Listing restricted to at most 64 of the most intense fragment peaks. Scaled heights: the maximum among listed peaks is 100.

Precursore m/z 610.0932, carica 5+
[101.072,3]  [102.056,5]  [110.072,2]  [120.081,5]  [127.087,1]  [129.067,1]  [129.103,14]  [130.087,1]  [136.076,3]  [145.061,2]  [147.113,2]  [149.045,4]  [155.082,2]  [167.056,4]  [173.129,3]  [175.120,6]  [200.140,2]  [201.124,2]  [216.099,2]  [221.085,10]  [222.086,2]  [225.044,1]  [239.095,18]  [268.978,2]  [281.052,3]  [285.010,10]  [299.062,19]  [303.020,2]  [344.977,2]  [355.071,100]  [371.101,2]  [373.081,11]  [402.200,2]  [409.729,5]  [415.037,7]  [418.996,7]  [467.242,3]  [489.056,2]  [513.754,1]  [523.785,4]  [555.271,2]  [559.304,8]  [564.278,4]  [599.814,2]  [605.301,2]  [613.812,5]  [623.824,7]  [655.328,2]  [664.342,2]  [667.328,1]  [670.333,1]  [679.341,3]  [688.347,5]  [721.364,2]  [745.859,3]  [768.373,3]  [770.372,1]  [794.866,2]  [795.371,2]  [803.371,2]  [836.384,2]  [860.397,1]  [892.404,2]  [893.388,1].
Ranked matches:
#1 KASN[Deamidated]GNARPETVTNDDEEALDEETKRR (95%)
Mods: deamidation on N4
Molecular formula: C121H200N40O52
Calculated monoisotopic mass: 3045.4235 Da
Precursor error: +2.0 ppm
Bond coverage: 15 of 26
Species: Homo sapiens
Assigned peaks: 102.056 (E immonium), 175.120 (y1), 200.140 (b2), 402.200 (b4), 409.729 (y6^2), 467.242 (y7^2), 513.754 (b10^2), 523.785 (y8^2), 555.271 (b11-H2O^2), 559.304 (y9^2), 564.278 (b11^2), 605.301 (b12-NH3^2), 613.812 (b12^2), 623.824 (y10^2), 655.328 (b13-H2O^2), 664.342 (b13^2), 679.341 (y11-H2O^2), 688.347 (y11^2), 721.364 (b14^2), 745.859 (y12^2), 794.866 (y13-NH3^2), 795.371 (y13-NH3^2 isotope), 803.371 (y13^2), 836.384 (b16^2), 860.397 (y14^2)

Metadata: This sample is of Homo sapiens origin. Peptides were generated by digestion with trypsin. Spectra were acquired by HCD fragmentation.